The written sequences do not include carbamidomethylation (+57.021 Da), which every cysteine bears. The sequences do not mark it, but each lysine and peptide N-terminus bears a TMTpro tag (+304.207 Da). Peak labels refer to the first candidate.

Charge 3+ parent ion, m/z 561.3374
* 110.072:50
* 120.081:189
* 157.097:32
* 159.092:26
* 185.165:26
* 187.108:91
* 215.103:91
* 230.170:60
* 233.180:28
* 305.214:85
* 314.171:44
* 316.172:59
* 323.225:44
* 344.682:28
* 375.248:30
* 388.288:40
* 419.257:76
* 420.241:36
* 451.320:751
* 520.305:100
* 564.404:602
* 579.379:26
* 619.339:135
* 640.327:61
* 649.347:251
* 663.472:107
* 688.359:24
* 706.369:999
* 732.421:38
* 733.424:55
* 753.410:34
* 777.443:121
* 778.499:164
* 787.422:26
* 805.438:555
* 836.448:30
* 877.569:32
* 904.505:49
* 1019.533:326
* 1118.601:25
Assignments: y1 451.32 | y2 564.40 | y3 663.47 | y4 778.50 | y5 877.57 | b1 419.26 | b2 520.31 | b3 649.35 | b4 706.37 | b5 805.44 | b6 904.51 | b7 1019.53 | b8 1118.60 | b4-18 688.36 | b5-18 787.42 | a5 777.44 | internal GV 157.10 | internal VD-28 187.11 | internal VD 215.10 | internal VVD 314.17 | whole tag 305.21
Putative peptide: NTEGVVDVLK
Assignment confidence: confident
Precursor mass error: -0.2 ppm
Intensity explained: 82%
Backbone bonds with an ion: 9 of 9
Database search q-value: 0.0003
Organism: Python bivittatus
Measured neutral mass: 1680.990 Da

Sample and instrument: Organism(s): Python bivittatus. Sample conditions: material: heart ventricle tissue; mixed: pooled feeding timepoints (TMT multiplex). The protease used was trypsin. Spectrometer: Q Exactive HF-X. The peak lists were processed by MaxQuant, which moves fragments of known charge to their 1+ m/z.